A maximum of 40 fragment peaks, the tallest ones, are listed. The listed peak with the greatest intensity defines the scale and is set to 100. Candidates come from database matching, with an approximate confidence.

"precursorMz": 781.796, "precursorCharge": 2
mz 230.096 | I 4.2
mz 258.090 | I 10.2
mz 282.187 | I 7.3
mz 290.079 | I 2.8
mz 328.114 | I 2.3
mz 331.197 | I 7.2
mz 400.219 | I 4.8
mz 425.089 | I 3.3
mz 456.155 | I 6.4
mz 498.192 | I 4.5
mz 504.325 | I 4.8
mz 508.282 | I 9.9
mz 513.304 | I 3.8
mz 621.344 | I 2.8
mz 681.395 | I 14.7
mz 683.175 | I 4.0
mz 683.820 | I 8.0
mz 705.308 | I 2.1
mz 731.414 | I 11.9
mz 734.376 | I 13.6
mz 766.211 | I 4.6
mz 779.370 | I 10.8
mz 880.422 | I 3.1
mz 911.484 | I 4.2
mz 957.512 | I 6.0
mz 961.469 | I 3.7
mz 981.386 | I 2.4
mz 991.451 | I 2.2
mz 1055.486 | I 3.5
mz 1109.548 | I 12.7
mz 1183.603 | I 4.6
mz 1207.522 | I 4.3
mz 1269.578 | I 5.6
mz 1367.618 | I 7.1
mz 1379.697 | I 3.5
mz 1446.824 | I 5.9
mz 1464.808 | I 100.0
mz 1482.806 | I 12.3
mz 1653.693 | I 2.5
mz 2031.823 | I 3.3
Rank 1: PC[Carbamidomethyl]S[Phospho]EETPAIS[Phospho]PSK - very strong
PTMs: carbamidomethylation on C2, phosphorylation on S3 and phosphorylation on S10 | Formula: C58H97N15O29P2S | Monoisotopic mass: 1561.5773 Da | Explained intensity: 28% | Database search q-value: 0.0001 | Source protein: Isoform 2 of Deoxyuridine 5'-triphosphate nucleotidohydrolase, mitochondrial (DUT, P33316-2) | Location: 2-14 | Observed mass: 1561.577 Da
Peaks accounted for: a2 (230.096); b2 (258.090); y3 (331.197); y4-H3PO4 (400.219); b3 (425.089); b4-H3PO4 (456.155); y4 (498.192); y5-H3PO4 (513.304); y7-H3PO4 (681.395); b5 (683.175); b6-H2O (766.211); y7 (779.370); y8 (880.422); y9-H3PO4 (911.484); y9-H2O (991.451); y11-H3PO4 (1207.522)

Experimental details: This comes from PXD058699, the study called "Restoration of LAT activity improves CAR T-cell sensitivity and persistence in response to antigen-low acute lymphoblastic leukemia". Material from Homo sapiens was analysed. Proteins were digested with trypsin. MS used: Q Exactive HF-X. Fragments with a clear isotope pattern were recalculated as singly charged ions.